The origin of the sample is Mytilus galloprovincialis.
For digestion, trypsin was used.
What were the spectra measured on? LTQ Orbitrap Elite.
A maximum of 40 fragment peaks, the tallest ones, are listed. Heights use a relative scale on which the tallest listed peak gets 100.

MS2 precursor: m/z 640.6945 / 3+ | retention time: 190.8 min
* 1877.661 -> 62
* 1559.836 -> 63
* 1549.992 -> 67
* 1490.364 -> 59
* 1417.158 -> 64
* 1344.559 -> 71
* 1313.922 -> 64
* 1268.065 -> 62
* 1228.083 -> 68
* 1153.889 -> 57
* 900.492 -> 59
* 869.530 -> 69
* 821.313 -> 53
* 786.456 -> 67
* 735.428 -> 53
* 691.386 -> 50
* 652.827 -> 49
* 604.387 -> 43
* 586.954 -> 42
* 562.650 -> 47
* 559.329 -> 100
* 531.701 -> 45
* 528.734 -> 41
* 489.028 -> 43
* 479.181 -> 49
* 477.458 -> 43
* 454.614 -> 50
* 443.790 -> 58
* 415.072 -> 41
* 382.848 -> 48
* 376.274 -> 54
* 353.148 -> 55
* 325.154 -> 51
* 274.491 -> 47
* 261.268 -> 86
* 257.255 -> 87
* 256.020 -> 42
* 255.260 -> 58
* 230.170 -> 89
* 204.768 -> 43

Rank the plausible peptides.
1. (tmt)-ISEINNVWMDLK(tmt) - confident, 99%

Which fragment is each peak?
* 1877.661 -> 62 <unknown>
* 1559.836 -> 63 <unknown>
* 1549.992 -> 67 <unknown>
* 1490.364 -> 59 <unknown>
* 1417.158 -> 64 <unknown>
* 1344.559 -> 71 <unknown>
* 1313.922 -> 64 <unknown>
* 1268.065 -> 62 <unknown>
* 1228.083 -> 68 <unknown>
* 1153.889 -> 57 <unknown>
* 900.492 -> 59 <b6>
* 869.530 -> 69 <unknown>
* 821.313 -> 53 <unknown>
* 786.456 -> 67 <b5>
* 735.428 -> 53 <y4>
* 691.386 -> 50 <unknown>
* 652.827 -> 49 <unknown>
* 604.387 -> 43 <y3>
* 586.954 -> 42 <unknown>
* 562.650 -> 47 <unknown>
* 559.329 -> 100 <b3>
* 531.701 -> 45 <unknown>
* 528.734 -> 41 <unknown>
* 489.028 -> 43 <unknown>
* 479.181 -> 49 <unknown>
* 477.458 -> 43 <unknown>
* 454.614 -> 50 <unknown>
* 443.790 -> 58 <unknown>
* 415.072 -> 41 <unknown>
* 382.848 -> 48 <unknown>
* 376.274 -> 54 <y1>
* 353.148 -> 55 <unknown>
* 325.154 -> 51 <unknown>
* 274.491 -> 47 <unknown>
* 261.268 -> 86 <unknown>
* 257.255 -> 87 <unknown>
* 256.020 -> 42 <unknown>
* 255.260 -> 58 <unknown>
* 230.170 -> 89 <cleaved tag>
* 204.768 -> 43 <unknown>

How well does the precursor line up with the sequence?
With a calculated m/z of 640.6937, the error comes to +1.3 ppm.

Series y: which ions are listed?
y1, y3 and y4.

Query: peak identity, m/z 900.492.
The ion b6 accounts for m/z 900.492: the first 6 residues (ISEINN), charge 1+.

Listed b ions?
b3, b5 and b6.